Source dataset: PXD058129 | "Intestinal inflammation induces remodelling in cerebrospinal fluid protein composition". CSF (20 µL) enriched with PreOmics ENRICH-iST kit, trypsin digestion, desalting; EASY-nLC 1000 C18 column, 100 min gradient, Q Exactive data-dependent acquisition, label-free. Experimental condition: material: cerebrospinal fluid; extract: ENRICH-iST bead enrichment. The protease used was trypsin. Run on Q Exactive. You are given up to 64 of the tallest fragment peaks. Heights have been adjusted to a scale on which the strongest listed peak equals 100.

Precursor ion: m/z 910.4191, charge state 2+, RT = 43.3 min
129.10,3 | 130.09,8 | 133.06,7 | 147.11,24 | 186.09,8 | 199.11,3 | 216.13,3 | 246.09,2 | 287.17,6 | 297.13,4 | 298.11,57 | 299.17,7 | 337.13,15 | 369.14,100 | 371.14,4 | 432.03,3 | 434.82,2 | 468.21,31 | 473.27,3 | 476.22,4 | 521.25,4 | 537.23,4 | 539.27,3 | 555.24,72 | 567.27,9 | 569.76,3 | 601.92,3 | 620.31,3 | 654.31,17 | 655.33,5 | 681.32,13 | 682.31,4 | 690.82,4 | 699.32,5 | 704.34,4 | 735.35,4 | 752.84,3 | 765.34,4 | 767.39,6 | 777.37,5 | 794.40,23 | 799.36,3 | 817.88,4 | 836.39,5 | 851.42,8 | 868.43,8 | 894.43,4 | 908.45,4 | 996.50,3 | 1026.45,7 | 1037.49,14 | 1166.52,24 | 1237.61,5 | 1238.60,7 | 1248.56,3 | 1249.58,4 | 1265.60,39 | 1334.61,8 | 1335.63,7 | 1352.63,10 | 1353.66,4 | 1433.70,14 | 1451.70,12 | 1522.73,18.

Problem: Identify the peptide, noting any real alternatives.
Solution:
  ANLMHNLGGEEVSVAC[Trioxidation]K (90%)

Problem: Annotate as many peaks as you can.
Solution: y1-18 = 129.10; y1-17 = 130.09; y1 = 147.11; b2 = 186.09; y2 = 298.11; b3 = 299.17; y3 = 369.14; y4 = 468.21; y5-18 = 537.23; y5 = 555.24; b5 = 567.27; y6 = 654.31; b6 = 681.32; y7-18 = 765.34; b7-17 = 777.37; b7 = 794.40; y15^2 = 817.88; b8 = 851.42; b9 = 908.45; y10 = 1026.45; b10 = 1037.49; b11 = 1166.52; b12-17 = 1248.56; b12-17+i = 1249.58; b12 = 1265.60; b13-18 = 1334.61; b13 = 1352.63; b14-18 = 1433.70; b14 = 1451.70; b15 = 1522.73

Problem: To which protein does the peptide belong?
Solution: Alpha-2-HS-glycoprotein (Ahsg, P29699), residues 232 to 248.

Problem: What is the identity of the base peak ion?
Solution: Assignment for m/z 369.14: y3, i.e. the last 3 residues (ACK), charge 1+.